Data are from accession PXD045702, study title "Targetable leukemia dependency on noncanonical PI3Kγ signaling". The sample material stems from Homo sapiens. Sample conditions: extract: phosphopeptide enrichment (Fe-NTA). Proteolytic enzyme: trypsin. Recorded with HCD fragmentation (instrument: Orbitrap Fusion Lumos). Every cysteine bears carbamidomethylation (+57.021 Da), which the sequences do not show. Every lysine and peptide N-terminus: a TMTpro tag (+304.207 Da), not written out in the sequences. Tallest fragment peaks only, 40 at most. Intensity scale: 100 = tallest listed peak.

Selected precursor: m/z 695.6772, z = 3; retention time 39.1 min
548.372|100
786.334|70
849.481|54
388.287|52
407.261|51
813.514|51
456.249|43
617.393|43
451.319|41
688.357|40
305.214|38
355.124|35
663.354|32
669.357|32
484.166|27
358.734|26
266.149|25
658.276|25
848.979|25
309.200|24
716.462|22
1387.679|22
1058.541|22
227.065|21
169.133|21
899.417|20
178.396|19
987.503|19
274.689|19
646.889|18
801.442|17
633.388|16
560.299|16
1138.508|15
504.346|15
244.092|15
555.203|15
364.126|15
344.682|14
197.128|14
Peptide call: S(ph)GEQITSSPVS(ph)PK (confidence 0.99)
Chemical formula: C71[13C]14H145N17[15N]4O34P2
Share of listed intensity explained: 58%
Protein match: Inositol hexakisphosphate and diphosphoinositol-pentakisphosphate kinase 2 (PPIP5K2, O43314)
Protein positions: 1006-1018
Species: Homo sapiens
Neutral mass: 2084.010 Da
Identified fragments:
- 451.32: y1 +K
- 548.37: y2 +P
- 274.69: y2++
- 456.25: y5++ +PVS(ph)
- 658.28: b3 +S(ph)GE
- 786.33: b4 +Q
- 899.42: b5 +I
- 617.39: y3-H3PO4
- 309.20: y3-H3PO4++
- 716.46: y4-H3PO4
- 358.73: y4-H3PO4++
- 813.51: y5-H3PO4
- 407.26: y5-H3PO4++
- 560.30: b3-H3PO4
- 688.36: b4-H3PO4
- 801.44: b5-H3PO4
- 169.13: int. PV-CO
- 197.13: int. PV
- 364.13: int. PVS(ph)
- 305.21: whole tag